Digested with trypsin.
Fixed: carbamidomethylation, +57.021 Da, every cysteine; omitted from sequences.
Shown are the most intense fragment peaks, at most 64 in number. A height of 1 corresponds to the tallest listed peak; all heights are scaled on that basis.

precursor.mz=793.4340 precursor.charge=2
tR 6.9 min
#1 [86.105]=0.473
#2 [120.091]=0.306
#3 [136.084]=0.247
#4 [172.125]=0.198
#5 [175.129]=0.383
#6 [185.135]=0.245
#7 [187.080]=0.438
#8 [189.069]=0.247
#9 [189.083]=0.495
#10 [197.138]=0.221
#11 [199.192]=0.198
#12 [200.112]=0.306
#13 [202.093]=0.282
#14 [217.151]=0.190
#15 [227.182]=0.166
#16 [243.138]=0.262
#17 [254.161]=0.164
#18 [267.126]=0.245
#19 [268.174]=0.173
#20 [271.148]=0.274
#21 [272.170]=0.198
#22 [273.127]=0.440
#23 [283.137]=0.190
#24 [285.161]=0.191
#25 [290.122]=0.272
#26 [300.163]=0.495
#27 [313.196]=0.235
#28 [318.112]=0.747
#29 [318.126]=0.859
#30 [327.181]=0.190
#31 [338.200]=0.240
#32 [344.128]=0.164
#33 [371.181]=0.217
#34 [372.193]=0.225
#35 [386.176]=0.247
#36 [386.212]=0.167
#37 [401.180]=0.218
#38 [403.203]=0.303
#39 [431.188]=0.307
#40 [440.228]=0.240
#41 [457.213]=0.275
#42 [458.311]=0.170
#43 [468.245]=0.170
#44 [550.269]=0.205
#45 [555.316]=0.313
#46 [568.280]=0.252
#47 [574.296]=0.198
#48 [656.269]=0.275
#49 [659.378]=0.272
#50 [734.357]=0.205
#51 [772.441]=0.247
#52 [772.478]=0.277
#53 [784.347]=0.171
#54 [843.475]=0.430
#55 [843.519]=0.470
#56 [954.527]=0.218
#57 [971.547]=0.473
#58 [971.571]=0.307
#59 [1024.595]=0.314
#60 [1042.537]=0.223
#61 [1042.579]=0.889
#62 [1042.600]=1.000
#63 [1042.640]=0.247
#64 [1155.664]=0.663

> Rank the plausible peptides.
{"MGELIAQALSNAVLR": "near certain, 99%"}

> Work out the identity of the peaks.
189.069 b2 | 290.122 a3 | 318.112 b3 | 403.203 a4 | 431.188 b4 | 458.311 y4 | 555.316 y5-NH3 | 659.378 y6 | 772.478 y7 | 843.519 y8 | 954.527 y9-NH3 | 971.571 y9 | 1024.595 y10-H2O | 1042.600 y10 | 1155.664 y11

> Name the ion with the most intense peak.
The identity of the m/z 1042.600 peak is y10: the last 10 residues (AQALSNAVLR), charge 1+.